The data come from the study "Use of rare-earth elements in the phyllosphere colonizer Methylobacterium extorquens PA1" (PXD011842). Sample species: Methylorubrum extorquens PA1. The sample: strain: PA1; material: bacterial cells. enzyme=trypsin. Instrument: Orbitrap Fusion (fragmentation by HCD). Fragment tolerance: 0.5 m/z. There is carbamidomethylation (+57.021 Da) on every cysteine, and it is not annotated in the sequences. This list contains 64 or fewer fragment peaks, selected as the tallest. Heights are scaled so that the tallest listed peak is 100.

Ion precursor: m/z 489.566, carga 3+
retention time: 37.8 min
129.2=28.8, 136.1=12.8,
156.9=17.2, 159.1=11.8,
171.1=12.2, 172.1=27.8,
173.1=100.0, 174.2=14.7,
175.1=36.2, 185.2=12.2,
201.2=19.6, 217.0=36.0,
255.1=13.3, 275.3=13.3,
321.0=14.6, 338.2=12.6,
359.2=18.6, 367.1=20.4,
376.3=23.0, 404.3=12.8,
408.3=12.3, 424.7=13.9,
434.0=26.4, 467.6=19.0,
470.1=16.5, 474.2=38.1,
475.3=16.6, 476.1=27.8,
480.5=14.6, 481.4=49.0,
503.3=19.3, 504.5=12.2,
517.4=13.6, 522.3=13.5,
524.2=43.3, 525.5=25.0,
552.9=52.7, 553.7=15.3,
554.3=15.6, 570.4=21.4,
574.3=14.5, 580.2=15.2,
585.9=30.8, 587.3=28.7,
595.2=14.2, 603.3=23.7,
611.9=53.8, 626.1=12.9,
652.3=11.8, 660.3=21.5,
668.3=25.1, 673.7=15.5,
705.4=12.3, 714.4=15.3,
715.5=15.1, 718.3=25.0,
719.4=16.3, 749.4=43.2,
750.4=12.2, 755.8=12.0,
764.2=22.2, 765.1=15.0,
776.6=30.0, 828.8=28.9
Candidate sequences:
1. MIDRSDPQWYR (confidence 0.99)
Elemental formula: C64H95N19O19S | Theoretical neutral mass: 1465.6772 Da | Explained intensity: 28% | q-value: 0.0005 | Species: Methylorubrum extorquens
Fragment annotation:
136.1,immonium Y
159.1,immonium W
175.1,y1
217.0,a2
338.2,y2
408.3,b7++ or y9+++
476.1,y7++
524.2,y3
554.3,y8++
603.3,b5
611.9,y9++
652.3,y4
668.3,y10++
718.3,b6
749.4,y5
750.4,y5 isotope